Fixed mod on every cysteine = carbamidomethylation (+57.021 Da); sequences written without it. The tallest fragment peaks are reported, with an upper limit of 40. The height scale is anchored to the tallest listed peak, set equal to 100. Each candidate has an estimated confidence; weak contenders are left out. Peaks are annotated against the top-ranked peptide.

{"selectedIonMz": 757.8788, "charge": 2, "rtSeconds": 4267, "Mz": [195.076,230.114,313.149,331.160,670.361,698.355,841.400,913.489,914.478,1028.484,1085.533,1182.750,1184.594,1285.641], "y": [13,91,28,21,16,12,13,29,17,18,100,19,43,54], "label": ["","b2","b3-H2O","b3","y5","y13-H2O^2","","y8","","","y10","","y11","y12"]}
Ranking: {"TQTVGDSGVNYFVK": "very likely"}
Elemental formula: C67H103N17O23
Theoretical neutral mass: 1513.7413 Da
Explained intensity: 83%
Backbone bonds with an ion: 5 of 13
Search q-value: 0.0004
Protein's organism: Hypsibius exemplaris
Precursor neutral mass: 1513.743 Da

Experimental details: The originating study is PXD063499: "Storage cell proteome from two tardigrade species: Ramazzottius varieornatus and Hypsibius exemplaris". Species in the dataset: Ramazzottius varieornatus and Hypsibius exemplaris. Experimental condition: material: storage cells; treatment: starved 48 h. Proteolytic enzyme: trypsin. Instrument: Orbitrap Exploris 480; fragmentation: HCD.